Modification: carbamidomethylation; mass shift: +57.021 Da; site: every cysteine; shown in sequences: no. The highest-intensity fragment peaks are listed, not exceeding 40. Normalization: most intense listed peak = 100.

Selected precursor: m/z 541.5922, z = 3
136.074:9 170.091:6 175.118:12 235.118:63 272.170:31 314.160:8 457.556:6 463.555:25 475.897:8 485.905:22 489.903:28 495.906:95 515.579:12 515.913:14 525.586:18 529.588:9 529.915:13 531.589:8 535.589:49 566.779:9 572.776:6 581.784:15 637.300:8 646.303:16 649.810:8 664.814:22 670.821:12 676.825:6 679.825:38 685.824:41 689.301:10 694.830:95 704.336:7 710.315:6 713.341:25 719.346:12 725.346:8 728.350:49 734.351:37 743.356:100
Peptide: no reliable match

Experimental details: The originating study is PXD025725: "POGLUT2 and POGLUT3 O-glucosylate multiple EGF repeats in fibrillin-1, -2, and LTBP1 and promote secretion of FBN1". Sample from Homo sapiens. Recorded for this sample: strain: HEK293T; material: recombinant protein purified from conditioned medium; genotype: wild type; protein: LTBP1. Proteolysis: trypsin. The peptide ions were fragmented by HCD; the mass spectrometer was Q Exactive.